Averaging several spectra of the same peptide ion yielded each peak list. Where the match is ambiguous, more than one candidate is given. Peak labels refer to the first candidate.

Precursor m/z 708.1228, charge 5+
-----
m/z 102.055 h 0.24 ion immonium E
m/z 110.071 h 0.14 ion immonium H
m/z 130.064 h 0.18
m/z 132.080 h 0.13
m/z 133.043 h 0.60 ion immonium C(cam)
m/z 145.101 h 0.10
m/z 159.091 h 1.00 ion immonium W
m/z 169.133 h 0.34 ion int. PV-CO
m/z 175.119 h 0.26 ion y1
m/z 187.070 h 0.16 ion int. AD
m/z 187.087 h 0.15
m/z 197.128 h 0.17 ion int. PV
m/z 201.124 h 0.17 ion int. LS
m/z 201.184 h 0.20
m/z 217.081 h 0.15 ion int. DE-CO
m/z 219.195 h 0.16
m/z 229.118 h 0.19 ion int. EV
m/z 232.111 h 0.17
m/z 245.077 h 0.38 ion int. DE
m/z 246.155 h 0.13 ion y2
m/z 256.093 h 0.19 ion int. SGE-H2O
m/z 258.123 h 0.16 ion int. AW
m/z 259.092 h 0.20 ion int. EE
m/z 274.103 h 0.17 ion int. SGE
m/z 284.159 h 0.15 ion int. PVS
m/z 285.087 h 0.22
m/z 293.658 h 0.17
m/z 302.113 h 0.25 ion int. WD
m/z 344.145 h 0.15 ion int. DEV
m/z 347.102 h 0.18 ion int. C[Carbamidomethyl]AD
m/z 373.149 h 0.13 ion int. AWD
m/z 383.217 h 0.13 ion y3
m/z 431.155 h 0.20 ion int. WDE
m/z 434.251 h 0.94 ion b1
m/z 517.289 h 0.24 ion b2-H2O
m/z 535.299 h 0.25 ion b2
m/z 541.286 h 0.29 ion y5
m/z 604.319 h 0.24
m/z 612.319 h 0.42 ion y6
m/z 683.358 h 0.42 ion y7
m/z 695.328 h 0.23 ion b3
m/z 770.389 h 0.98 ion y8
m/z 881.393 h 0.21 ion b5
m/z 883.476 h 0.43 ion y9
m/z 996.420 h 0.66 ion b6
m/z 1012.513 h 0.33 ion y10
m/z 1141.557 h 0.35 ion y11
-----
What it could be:
1. [iTRAQ8plex]-ETC[Carbamidomethyl]ADDPVSGEC[Carbamidomethyl]VAAWDEVEELSAAASHAR (confidence 0.99)
Molecular formula: C139[13C]7H226N41[15N]O56S2
Theoretical neutral mass: 3535.5774 Da
Explained intensity: 87%
Bonds covered: 15 of 29
From protein: Calvin cycle protein CP12-1, chloroplastic (CP12-1, O22914)
Organism: Arabidopsis thaliana

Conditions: The sample was obtained from Arabidopsis thaliana. Fragmentation method: HCD.